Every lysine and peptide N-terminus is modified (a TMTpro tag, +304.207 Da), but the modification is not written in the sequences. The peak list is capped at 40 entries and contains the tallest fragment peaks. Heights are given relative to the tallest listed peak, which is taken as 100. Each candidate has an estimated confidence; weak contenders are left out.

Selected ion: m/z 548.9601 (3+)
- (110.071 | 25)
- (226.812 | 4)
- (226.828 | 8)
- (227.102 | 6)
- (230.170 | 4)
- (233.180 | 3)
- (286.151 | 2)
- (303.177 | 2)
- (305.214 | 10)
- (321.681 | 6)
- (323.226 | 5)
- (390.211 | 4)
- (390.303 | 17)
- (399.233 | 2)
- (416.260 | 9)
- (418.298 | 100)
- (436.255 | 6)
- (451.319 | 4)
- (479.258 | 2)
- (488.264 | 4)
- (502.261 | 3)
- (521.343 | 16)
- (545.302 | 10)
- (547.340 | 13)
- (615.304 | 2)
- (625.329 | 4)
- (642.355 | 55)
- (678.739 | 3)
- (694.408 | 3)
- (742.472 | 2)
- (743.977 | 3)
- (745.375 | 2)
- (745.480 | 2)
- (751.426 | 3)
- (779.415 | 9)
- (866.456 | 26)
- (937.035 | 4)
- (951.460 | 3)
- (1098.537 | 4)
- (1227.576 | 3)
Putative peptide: LEFGDHPEIQR (prob. 99%)
Mods: only the fixed ones | Molecular formula: C67[13C]7H114N18[15N]2O22 | Theoretical neutral mass: 1643.8592 Da | Precursor mass error: -0.4 ppm | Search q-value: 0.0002 | Source protein: Uncharacterized protein (Bd2490, Q6MKB5) | Residues: 215-225 | Order taken from the database: Q10-R11
Interpreted peaks:
m/z 110.071: H immonium
m/z 227.102: int(PE)
m/z 286.151: y2-NH3
m/z 303.177: y2
m/z 305.214: tag ion
m/z 321.681: y5^2+
m/z 390.211: y6^2+
m/z 390.303: a1
m/z 399.233: y3-NH3
m/z 416.260: y3
m/z 418.298: b1
m/z 502.261: b6^2+
m/z 545.302: y4
m/z 547.340: b2
m/z 615.304: b8^2+
m/z 625.329: y5-NH3
m/z 642.355: y5
m/z 694.408: b3
m/z 751.426: b4
m/z 779.415: y6
m/z 866.456: b5
m/z 951.460: y8
m/z 1098.537: y9
m/z 1227.576: y10

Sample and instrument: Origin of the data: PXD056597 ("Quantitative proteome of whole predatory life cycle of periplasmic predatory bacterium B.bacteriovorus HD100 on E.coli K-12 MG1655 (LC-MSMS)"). Sample species: Bdellovibrio bacteriovorus HD100. The sample: strain: HD100 and K-12 MG1655; material: cell pellet; genotype: wild type; medium: Ca/HEPES buffer. The proteins underwent trypsin digestion. Spectra from Orbitrap Fusion Lumos.